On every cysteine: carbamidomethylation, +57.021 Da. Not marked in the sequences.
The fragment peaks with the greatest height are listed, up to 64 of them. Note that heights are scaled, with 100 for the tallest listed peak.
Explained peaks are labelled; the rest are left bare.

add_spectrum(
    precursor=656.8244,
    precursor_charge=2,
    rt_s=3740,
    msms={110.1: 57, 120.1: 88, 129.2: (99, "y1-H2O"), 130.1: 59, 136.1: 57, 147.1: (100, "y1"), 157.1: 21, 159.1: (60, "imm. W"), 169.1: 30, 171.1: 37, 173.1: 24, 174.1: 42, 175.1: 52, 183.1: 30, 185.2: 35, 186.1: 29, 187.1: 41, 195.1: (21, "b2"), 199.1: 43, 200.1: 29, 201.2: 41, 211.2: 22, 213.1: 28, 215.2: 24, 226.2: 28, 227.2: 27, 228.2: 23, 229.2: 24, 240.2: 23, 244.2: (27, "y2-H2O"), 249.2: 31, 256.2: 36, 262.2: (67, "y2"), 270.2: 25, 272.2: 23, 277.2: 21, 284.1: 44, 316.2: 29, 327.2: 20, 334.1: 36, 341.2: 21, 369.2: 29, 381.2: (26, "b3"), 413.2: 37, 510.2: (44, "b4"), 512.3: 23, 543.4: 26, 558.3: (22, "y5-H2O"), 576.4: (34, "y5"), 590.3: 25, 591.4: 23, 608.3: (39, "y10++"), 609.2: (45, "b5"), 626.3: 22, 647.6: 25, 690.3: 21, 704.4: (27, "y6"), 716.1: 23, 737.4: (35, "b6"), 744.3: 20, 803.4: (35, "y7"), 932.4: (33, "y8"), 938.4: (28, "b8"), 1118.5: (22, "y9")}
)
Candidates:
#1 PPWEVQSNIDK [90%]
Elemental formula: C59H89N15O19; Theoretical neutral mass: 1311.6459 Da; Source protein: Uncharacterized protein (SPN3US_0074, G5DEG7); Location: 7-17; Species: Salmonella phage; Residues whose order the peaks leave open: S7-N8

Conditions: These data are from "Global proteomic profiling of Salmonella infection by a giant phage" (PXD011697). The sample comes from Salmonella phage SPN3US. Experimental condition: material: cells; medium: M9CA medium with glucose. Proteolysis was carried out with trypsin. The instrument in this experiment was Orbitrap Fusion Lumos. Low-resolution MS/MS; allow 0.5 m/z on fragment masses.